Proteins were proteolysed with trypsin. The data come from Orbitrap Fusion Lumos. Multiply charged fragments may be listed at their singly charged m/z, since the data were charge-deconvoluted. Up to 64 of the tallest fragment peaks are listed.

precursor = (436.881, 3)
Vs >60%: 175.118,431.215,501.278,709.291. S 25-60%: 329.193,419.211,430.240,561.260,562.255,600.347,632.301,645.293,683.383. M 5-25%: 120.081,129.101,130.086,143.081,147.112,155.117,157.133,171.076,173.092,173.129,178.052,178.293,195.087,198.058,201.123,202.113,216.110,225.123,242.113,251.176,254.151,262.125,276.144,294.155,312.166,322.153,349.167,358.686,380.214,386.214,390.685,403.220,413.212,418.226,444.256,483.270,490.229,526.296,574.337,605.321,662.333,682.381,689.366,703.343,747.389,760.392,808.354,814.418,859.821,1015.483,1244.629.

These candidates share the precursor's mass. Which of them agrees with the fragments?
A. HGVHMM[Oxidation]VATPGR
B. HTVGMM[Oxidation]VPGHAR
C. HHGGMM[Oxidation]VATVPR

Option: A; peptide: HGVHMM[Oxidation]VATPGR.

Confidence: 99%
Peak identities: y1 175.12, y3 329.19, y4 430.24, y5 501.28, y6 600.35, y7 747.39, y9 1015.48, b2 195.09, b3 294.16, b4 431.22, b4^2 216.11, b5 562.26, b6 709.29, b7 808.35, y3-17 312.17, y5-18 483.27, y7-64 683.38, y8-64 814.42, b3-18 276.14, b6-64 645.29, a4 403.22, AT internal 173.09